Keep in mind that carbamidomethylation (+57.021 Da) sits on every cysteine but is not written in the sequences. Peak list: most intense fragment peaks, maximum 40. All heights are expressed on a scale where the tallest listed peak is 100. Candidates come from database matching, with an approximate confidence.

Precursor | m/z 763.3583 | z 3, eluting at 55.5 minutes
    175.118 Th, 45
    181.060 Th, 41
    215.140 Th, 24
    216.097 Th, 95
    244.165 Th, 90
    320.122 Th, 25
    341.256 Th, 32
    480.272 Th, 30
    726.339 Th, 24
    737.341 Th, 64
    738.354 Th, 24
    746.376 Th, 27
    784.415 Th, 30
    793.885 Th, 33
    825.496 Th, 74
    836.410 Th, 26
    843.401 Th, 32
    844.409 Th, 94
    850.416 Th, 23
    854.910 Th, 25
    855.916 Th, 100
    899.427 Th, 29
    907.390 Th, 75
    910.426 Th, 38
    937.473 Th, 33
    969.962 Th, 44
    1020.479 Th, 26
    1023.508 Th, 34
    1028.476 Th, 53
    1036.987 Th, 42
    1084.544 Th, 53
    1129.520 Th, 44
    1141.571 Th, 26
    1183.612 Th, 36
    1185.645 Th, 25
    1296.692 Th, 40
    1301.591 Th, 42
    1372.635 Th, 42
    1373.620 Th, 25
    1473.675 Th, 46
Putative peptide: SQGDNVTLTACIEDHQFQPK
Certainty: 0.99
Other candidates: n/a
Mass error: -0.4 ppm
Matched intensity: 42%
Bond coverage: 11 of 19
Protein match: F-actin-capping protein subunit alpha (100123517, A0A7M7G7P7)
Protein's organism: Nasonia vitripennis
Order not shown by the fragments: S1-Q2, G3-V6, H15-Q18, P19-K20
Annotated peaks: 244.165 (y2); 784.415 (y6); 899.427 (y7); 1028.476 (y8); 1141.571 (y9); 1301.591 (y10); 1372.635 (y11); 1473.675 (y12); 737.341 (y12²⁺); 793.885 (y13²⁺); 844.409 (y14²⁺); 1036.987 (y18²⁺); 216.097 (b2); 215.140 (internal TL)

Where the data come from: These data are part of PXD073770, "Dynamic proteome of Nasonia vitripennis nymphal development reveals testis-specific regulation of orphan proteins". The sample was prepared from Nasonia vitripennis. Proteolysis was carried out with trypsin. Note that the instrument was Q Exactive HF.